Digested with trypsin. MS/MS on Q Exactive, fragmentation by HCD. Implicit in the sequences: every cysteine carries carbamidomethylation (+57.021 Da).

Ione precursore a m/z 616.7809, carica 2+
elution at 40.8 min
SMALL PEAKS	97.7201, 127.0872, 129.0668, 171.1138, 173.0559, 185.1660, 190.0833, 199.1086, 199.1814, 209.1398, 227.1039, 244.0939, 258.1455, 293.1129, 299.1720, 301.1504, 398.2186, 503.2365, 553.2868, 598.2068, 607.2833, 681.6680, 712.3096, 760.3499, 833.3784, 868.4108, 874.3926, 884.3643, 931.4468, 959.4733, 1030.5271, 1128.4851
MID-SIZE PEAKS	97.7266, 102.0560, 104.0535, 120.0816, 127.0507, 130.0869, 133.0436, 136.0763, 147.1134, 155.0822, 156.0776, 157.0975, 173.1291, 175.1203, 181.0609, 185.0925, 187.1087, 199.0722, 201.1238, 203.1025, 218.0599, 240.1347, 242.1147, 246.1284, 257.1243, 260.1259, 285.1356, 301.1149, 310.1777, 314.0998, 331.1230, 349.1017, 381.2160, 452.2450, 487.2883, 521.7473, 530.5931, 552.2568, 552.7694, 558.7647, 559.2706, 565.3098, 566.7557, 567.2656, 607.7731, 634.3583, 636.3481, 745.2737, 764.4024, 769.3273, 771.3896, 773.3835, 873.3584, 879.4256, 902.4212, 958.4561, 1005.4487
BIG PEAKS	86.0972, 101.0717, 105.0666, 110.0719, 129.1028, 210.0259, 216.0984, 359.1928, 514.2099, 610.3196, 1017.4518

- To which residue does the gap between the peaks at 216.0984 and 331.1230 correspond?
  The match is aspartate (D): gap 115.0246, residue mass 115.0269.

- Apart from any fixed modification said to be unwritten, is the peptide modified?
  No modification to report.

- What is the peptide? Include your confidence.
  1. SQDEYGTAAYK, 99%

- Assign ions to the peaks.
  101.0717 is imm. Q, 102.0560 is imm. E, 129.1028 is y_1-H2O, 130.0869 is y_1-NH3, 136.0763 is imm. Y, 147.1134 is y_1, 199.0722 is b_2-NH3, 216.0984 is b_2, 301.1504 is internal-GTAA, 310.1777 is y_2, 314.0998 is b_3-NH3, 331.1230 is b_3, 381.2160 is y_3, 452.2450 is y_4, 607.7731 is p-H2O^2, 610.3196 is y_6, 773.3835 is y_7, 902.4212 is y_8, 1017.4518 is y_9, 1128.4851 is y_10-NH3

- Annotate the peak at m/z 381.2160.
  The peak at m/z 381.2160 is the ion y_3, which here means the last 3 residues (AYK), charge 1+.

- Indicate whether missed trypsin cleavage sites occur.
  Missed cleavages: none.

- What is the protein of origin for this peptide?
  Gelsolin-like domain-containing protein (NEMVEDRAFT_v1g98719, A7RZ87), residues 106 to 116 (shared; other genes: 1).